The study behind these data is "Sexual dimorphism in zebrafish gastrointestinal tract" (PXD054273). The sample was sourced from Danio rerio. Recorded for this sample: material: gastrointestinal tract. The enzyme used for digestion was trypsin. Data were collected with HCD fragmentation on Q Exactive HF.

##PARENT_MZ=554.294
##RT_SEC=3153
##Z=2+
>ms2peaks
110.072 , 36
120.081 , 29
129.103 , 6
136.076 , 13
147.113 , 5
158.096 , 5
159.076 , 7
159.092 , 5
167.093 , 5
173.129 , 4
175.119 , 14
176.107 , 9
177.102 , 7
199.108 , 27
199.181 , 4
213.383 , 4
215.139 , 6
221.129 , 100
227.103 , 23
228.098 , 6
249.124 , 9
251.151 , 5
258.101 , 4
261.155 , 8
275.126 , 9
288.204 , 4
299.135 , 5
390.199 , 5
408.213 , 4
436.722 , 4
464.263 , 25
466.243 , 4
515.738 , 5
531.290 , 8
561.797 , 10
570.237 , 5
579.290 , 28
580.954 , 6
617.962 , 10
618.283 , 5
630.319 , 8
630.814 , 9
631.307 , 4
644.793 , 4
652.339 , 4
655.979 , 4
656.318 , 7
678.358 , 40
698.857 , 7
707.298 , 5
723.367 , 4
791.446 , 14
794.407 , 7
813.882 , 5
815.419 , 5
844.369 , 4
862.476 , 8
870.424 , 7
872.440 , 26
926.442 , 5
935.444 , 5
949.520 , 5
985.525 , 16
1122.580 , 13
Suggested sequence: TGSALFNELR
How sure: 99%
Molecular formula: C48H78N14O16
Monoisotopic mass: 1106.5720 Da
Intensity explained: 20%
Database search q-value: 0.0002
Protein's organism: Danio rerio
Neutral mass: 1106.573 Da
Stretches of unproven order: T1-G2, N7-E8
Labelled peaks: Imm-F (120.081) | b2 (159.076) | y1 (175.119) | b3-H2O (228.098) | y2 (288.204) | b4-H2O (299.135) | y4 (531.290) | y5 (678.358) | y6 (791.446) | y7 (862.476) | y8 (949.520)
Likely interfering peptide: TFPELDDHHHLGHVDAAFR, charge 4, m/z 554.27; its peaks: b2 (249.124) | y4 (464.263) | y5 (579.290) | y7 (815.419) | y8 (872.440) | y9 (985.525) | y10 (1122.580)